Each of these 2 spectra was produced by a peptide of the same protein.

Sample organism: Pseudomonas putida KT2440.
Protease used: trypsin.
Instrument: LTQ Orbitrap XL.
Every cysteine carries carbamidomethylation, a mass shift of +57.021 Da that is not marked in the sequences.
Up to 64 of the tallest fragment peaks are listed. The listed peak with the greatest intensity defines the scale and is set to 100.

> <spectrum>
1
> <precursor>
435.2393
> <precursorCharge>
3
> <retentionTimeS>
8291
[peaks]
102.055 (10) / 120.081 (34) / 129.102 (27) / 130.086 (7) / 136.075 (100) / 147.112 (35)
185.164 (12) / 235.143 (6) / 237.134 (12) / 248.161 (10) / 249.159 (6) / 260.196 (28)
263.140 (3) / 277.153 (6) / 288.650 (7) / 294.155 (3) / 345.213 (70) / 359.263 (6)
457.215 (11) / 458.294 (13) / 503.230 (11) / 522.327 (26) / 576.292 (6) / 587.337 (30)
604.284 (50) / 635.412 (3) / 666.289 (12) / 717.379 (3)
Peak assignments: 102.055 -> Imm-E | 120.081 -> Imm-F | 129.102 -> y1-H2O | 130.086 -> y1-NH3 | 136.075 -> Imm-Y | 147.112 -> y1 | 237.134 -> b2 | 248.161 -> y2 | 294.155 -> b3 | 345.213 -> y3 | 457.215 -> b4 | 458.294 -> y4 | 576.292 -> a5 | 587.337 -> y5 | 604.284 -> b5 | 717.379 -> b6
Top candidate: VHGYFIELPTK [99%]

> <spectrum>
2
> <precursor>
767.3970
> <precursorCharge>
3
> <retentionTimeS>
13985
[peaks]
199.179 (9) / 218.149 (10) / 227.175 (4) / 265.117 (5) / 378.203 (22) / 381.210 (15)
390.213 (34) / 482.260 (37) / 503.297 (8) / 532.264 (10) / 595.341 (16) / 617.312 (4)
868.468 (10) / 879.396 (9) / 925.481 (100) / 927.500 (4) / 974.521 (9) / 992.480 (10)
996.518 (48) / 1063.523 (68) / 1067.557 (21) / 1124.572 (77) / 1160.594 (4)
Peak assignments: 199.179 -> LL-CO internal | 218.149 -> y2 | 227.175 -> LL internal | 265.117 -> TY internal | 378.203 -> LTY internal | 381.210 -> y3 | 482.260 -> y4 | 532.264 -> b10²⁺ | 595.341 -> y5 | 617.312 -> b12²⁺ | 868.468 -> y7 | 879.396 -> b8 | 925.481 -> y8 | 992.480 -> b9 | 996.518 -> y9 | 1063.523 -> b10 | 1067.557 -> y10 | 1124.572 -> y11
Top candidate: GFGCDKLTLAIGAAGCLLTYAK [99%]

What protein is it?
DNA mismatch repair protein MutS (mutS, Q88ME7).

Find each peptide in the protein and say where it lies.
GFGCDKLTLAIGAAGCLLTYAK (221-242), VHGYFIELPTK (469-479).

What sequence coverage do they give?
That is 33 of 857 residues, so 4%.